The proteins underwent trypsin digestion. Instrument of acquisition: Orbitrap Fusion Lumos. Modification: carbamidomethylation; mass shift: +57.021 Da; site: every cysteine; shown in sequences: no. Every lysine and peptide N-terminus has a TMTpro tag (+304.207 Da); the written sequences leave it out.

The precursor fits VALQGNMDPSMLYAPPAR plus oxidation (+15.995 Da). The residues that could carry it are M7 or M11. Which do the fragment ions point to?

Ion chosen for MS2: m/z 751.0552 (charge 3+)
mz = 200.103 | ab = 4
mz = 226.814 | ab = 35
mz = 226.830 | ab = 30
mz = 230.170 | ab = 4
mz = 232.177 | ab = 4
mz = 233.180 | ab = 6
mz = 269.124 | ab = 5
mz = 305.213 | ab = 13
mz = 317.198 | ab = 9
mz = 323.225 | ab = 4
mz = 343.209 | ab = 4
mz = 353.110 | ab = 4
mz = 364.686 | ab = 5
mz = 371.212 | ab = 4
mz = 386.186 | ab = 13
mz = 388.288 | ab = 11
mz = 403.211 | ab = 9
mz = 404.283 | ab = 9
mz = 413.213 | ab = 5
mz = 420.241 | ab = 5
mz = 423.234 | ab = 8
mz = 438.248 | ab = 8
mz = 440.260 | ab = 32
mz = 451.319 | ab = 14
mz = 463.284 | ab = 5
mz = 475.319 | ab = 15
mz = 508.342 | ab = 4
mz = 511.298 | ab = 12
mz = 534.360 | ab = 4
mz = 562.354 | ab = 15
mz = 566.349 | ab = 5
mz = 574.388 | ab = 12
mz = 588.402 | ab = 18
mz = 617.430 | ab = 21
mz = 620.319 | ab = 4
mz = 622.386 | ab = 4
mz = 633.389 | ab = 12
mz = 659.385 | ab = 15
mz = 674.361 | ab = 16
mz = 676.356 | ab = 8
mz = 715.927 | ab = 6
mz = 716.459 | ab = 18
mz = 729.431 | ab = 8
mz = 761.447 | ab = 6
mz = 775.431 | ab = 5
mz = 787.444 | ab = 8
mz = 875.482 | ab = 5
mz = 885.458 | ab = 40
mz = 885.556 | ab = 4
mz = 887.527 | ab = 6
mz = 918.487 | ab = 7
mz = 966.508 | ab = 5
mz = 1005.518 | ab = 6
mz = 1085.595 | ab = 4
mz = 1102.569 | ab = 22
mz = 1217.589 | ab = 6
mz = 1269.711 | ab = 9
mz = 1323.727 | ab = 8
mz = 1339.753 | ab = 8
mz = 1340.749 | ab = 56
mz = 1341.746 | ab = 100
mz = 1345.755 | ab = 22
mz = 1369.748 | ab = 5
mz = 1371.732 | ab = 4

The ions y8 at 918.487, y9 at 1005.518 and y10 at 1102.569 fit M7 and not M11. With the modification at M7, the peptide reads VALQGNM[Oxidation]DPSMLYAPPAR.

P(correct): 99%
Identified fragments:
m/z 440.260: y4
m/z 1102.569: y10
m/z 588.402: b3
m/z 716.459: b4
m/z 674.361: y6
m/z 475.319: b2
m/z 305.213: intact tag
m/z 511.298: y5
m/z 404.283: b1
m/z 423.234: y4-NH3
m/z 787.444: y7
m/z 918.487: y8
m/z 1005.518: y9
m/z 887.527: b6
m/z 1217.589: y11
m/z 413.213: LQGN internal
m/z 343.209: y3
m/z 1085.595: b8-CH4SO
Another precursor seems to contribute: ASVAQNVILNETKDDATGNK (4+), giving y1 451.319, b2 463.284, b3 562.354, y3 622.386, b4 633.389, b5 761.447